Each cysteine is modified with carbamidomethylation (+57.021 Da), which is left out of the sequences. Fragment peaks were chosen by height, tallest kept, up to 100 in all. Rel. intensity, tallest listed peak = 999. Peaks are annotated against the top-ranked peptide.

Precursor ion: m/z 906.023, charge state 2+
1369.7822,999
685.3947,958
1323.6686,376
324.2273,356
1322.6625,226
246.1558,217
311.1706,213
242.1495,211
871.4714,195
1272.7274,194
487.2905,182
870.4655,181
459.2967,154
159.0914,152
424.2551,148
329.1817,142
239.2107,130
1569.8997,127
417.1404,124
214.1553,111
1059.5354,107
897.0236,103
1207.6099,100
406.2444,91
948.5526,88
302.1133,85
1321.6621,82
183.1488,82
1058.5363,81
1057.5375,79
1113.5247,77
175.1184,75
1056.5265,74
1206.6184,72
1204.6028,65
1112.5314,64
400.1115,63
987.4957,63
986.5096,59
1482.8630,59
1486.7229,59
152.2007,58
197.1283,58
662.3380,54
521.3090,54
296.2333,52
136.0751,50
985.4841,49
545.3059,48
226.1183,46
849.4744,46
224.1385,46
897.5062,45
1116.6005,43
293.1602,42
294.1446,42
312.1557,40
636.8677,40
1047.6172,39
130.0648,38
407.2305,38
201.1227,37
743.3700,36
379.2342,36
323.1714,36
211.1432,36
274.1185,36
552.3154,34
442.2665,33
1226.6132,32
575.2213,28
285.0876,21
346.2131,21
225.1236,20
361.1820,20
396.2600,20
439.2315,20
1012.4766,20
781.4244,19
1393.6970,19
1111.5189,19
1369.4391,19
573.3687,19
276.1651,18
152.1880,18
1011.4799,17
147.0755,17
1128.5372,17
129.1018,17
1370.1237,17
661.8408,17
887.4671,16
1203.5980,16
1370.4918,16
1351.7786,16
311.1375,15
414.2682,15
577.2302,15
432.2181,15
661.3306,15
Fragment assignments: y1 +R (175.12); y2 +T (276.17); y5 +AIL (573.37); y7 +FE (849.47); y8 +V (948.55); y9 +V (1047.62); y11 +PQ (1272.73); y11²⁺ (636.87); y12 +P (1369.78); y12²⁺ (685.39); y13 +L (1482.86); y14 +S (1569.90); b2 +QL (242.15); b3 +S (329.18); b4 +L (442.27); y12-H2O (1351.78); b2-H2O (224.14); b2-NH3 (225.12); b3-H2O (311.17); b3-NH3 (312.16); b4-H2O (424.26); b5-H2O (521.31); a2 (214.16); a4 (414.27); p-H2O²⁺ (897.02); p-NH3²⁺ (897.51); internal LP-CO (183.15); internal LS (201.12); internal LP (211.14); internal PQ (226.12); internal PPQ (323.17); internal VVF (346.21)
First choice: QLSLPPQVVFEAILTR
ID confidence: 99%
Modifications: none
Bonds covered: 10 of 15
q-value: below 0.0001
Species: Escherichia coli
Precursor neutral mass: 1810.031 Da
Order not fixed by the main ion series: Q1-L2, P6-Q7, F10-E11, A12-L14

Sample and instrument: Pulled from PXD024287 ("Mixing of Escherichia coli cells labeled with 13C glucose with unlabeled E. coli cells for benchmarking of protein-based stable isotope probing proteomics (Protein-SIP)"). The sample derives from Escherichia coli. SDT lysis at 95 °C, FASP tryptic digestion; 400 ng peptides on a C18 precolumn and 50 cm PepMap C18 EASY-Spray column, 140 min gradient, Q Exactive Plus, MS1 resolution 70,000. Experimental condition: strain: K-12; material: cell pellet; medium: M9 minimal medium with glucose. Digest: trypsin. Mass spectrometer: Q Exactive Plus. Fragmentation method: HCD.